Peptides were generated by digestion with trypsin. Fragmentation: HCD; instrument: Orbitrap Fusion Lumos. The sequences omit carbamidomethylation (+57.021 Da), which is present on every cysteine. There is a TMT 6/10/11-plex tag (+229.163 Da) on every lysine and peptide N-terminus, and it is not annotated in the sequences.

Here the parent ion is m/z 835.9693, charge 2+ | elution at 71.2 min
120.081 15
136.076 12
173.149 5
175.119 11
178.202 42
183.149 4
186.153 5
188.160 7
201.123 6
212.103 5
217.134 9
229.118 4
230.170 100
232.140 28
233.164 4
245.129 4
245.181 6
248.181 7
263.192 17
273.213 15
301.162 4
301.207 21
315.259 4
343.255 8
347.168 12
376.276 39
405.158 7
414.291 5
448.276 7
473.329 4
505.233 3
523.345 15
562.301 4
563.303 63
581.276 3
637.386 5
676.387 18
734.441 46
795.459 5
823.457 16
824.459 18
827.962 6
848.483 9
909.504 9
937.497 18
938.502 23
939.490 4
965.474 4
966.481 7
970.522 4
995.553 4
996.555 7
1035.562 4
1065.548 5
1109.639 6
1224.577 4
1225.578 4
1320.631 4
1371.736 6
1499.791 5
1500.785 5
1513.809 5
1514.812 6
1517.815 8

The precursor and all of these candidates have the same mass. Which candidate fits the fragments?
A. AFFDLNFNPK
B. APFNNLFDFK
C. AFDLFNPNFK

C, namely AFDLFNPNFK.

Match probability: 99%
Interpreted peaks:
y1	376.276
y2	523.345
y3	637.386
y4	734.441
y5	848.483
y6	995.553
b1	301.207
b2	448.276
b3	563.303
b4	676.387
b5	823.457
b6	937.497
a1	273.213
a5	795.459
a6	909.504
immonium F	120.081
cleaved tag	230.170